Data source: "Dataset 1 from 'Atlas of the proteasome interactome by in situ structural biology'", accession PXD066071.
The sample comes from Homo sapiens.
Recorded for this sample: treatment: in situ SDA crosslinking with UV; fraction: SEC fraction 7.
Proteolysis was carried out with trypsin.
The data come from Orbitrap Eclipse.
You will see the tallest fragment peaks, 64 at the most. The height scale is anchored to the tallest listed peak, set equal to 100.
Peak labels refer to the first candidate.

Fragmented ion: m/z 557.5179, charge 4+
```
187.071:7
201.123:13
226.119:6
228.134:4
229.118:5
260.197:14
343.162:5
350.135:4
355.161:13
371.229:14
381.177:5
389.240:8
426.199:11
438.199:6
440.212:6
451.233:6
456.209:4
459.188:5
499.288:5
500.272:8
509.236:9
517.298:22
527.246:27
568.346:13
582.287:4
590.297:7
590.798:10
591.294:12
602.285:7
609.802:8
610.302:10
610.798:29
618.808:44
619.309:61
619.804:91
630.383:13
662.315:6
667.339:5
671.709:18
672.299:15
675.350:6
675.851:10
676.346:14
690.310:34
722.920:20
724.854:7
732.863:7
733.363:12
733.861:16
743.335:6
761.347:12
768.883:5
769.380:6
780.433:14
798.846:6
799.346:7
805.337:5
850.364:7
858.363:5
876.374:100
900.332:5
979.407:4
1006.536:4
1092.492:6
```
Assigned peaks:
mz,ion
187.07,AD internal
201.12,DI-CO internal
226.12,PQ internal
228.13,IGG internal
229.12,DI internal
260.20,y2
343.16,DIGG internal
350.14,YAD internal
355.16,PQE internal
371.23,y3-H2O
389.24,y3
426.20,b4
456.21,PQET internal
499.29,y4-H2O
500.27,y4-NH3
509.24,b5-H2O
517.30,y4
527.25,b5
582.29,y10-H2O²⁺
591.29,y10²⁺
610.80,y11-H2O²⁺
619.80,y11²⁺
630.38,y5
662.32,a6
667.34,y12-H2O²⁺
672.30,b6-H2O
676.35,y12²⁺
690.31,b6
724.85,y13-H2O²⁺
733.86,y13²⁺
743.34,b7-H2O
761.35,b7
769.38,y14²⁺
858.36,b8-H2O
876.37,b8
Possible sequences:
#1 APQETYADIGGLDNQIQEIK + an aluminium ion in place of three protons (+23.958 Da) (site open) (probable, 90%)
Protein match: 26S proteasome regulatory subunit 4 (PSMC1, P62191) | Residues: 179-198